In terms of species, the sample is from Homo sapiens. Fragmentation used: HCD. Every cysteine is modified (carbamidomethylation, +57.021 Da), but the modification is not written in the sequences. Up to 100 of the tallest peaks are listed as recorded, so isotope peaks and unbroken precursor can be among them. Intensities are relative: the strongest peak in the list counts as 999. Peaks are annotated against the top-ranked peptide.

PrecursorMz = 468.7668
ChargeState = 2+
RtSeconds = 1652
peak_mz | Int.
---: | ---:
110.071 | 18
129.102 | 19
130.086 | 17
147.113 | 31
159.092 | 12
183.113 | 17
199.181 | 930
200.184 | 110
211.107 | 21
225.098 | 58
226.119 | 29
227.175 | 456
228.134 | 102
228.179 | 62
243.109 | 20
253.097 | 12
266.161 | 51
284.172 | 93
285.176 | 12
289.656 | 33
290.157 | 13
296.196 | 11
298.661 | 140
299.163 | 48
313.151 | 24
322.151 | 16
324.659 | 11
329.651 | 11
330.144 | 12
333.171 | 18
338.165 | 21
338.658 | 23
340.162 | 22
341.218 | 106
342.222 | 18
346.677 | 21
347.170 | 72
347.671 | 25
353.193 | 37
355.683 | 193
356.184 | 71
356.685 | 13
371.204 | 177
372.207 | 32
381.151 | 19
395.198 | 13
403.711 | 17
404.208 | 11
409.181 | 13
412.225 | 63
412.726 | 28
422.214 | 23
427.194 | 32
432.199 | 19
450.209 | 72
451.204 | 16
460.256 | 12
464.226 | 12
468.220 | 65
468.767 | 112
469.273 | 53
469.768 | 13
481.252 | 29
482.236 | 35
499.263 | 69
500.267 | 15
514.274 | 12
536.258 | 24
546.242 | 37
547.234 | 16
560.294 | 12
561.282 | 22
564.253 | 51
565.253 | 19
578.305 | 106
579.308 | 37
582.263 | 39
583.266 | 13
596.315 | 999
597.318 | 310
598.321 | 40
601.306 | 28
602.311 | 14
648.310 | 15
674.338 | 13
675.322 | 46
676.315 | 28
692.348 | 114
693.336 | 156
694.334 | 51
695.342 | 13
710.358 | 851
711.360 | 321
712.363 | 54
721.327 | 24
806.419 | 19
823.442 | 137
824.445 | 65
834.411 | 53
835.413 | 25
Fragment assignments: imm. H 110.071 | y1-H2O 129.102 | y1-NH3 130.086 | y1 147.113 | a2 199.181 | a2 M+1 200.184 | int(SH) 225.098 | int(PQ) 226.119 | b2 227.175 | int(LN) 228.134 | b2 M+1 228.179 | y2-H2O 266.161 | y2 284.172 | y2 M+1 285.176 | y5-H2O++ 289.656 | y5-H2O++ M+1 290.157 | y5++ 298.661 | y5++ M+1 299.163 | int(PQS) 313.151 | int(NPQ) 340.162 | b3 341.218 | b3 M+1 342.222 | y6-H2O++ 346.677 | y6-NH3++ 347.170 | y6-NH3++ M+1 347.671 | y3-H2O 353.193 | y6++ 355.683 | y6++ M+1 356.184 | y6++ M+2 356.685 | y3 371.204 | y3 M+1 372.207 | y7-NH3++ 403.711 | y7++ 412.225 | y7++ M+1 412.726 | int(NPQS) 427.194 | int(PQSH) 450.209 | prec-NH3++ 460.256 | prec++ 468.767 | prec++ M+1 469.273 | y4-H2O 481.252 | y4-NH3 482.236 | y4 499.263 | y4 M+1 500.267 | y5-H2O 578.305 | y5-H2O M+1 579.308 | y5 596.315 | y5 M+1 597.318 | y5 M+2 598.321 | y6-H2O 692.348 | y6-NH3 693.336 | y6-NH3 M+1 694.334 | y6-NH3 M+2 695.342 | y6 710.358 | y6 M+1 711.360 | y6 M+2 712.363 | y7-NH3 806.419 | y7 823.442 | y7 M+1 824.445
Proposed peptide: LLNPQSHK, probability 0.99
Modified residues: none
Molecular formula: C41H69N13O12
Calculated monoisotopic mass: 935.5189 Da
Explained intensity: 88%
Cleavages seen: 7 of 7
Observed mass: 935.519 Da